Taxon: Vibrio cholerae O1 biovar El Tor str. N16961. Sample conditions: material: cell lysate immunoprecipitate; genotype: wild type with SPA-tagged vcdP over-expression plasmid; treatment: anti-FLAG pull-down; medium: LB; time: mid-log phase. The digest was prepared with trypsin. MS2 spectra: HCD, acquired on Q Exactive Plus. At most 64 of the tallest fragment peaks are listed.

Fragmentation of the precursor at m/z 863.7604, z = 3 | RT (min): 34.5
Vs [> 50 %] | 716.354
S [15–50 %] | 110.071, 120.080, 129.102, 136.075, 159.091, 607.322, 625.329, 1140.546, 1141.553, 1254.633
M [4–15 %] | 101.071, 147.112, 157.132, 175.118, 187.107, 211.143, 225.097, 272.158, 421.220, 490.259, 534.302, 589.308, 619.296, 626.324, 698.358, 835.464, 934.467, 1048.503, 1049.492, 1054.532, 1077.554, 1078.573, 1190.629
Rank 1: HSLSTVPLWGTQAYNAFPETQNK
Conf.: strong
Modified residues: none; Calculated mass: 2588.2660 Da; Explained intensity: 63%; Backbone bonds with an ion: 10 of 22; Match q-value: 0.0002; Protein match: CreA protein (VC_A0800, Q9KLE6); Location: 138-160; Protein's organism: Vibrio cholerae; Precursor neutral mass: 2588.259 Da
Fragment ions: {"y6": 716.35, "b6": 625.33, "imm(F)": 120.08, "imm(H)": 110.07, "imm(W)": 159.09, "imm(Y)": 136.08, "y1-H2O": 129.10, "b6-H2O": 607.32, "y8": 934.47, "y9": 1048.50, "int PL": 211.14, "b8": 835.46, "b10": 1078.57, "b2": 225.10, "y5": 619.30, "y4": 490.26, "y1": 147.11, "imm(Q)": 101.07}